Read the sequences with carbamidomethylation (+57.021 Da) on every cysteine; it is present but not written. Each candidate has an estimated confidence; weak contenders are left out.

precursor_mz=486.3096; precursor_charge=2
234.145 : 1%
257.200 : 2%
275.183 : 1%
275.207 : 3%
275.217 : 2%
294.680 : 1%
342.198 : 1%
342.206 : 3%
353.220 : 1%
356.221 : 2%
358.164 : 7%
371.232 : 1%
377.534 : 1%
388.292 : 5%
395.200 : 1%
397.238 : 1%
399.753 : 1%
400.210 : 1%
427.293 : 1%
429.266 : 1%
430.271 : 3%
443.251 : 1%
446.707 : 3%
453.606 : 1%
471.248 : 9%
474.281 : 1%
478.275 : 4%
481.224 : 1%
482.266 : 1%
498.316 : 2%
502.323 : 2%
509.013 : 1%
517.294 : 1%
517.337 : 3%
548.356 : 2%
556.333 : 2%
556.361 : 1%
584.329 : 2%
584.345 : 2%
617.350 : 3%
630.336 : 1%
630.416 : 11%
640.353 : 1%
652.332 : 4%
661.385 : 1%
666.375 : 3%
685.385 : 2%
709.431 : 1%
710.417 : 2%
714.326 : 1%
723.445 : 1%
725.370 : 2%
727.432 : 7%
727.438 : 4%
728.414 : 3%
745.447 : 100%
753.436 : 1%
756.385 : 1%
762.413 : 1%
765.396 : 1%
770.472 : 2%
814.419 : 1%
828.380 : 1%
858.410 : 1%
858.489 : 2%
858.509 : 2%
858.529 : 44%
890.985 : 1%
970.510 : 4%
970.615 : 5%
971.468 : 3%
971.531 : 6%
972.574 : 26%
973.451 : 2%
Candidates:
1. IIDLELKK: confident
Chemical formula: C45H82N10O13
Monoisotopic mass: 970.6063 Da
Precursor error: -1.7 ppm
Share of listed intensity explained: 59%
Protein: arginine deiminase (D1631_01220, A0A3M7TCR7)
Location: 179-186
Organism: Chryseobacterium nematophagum
Order not fixed by the main ion series: none
Ions assigned: 275.21 [y2 +KK] | 388.29 [y3 +L] | 517.34 [y4 +E] | 630.42 [y5 +L] | 745.45 [y6 +D] | 858.53 [y7 +I] | 342.21 [b3 +IID] | 584.33 [b5 +LE] | 257.20 [y2-H2O] | 727.44 [y6-H2O] | 728.41 [y6-NH3] | 556.33 [a5] | 358.16 [internal DLE] | 471.25 [internal IDLE]

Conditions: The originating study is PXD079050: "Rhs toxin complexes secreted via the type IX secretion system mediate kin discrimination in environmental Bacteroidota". Sample source (organism): Chryseobacterium nematophagum. Sample details: material: culture supernatant (secreted proteins); time: overnight culture; extract: TCA precipitation. The protease here was trypsin. MS instrument: timsTOF HT.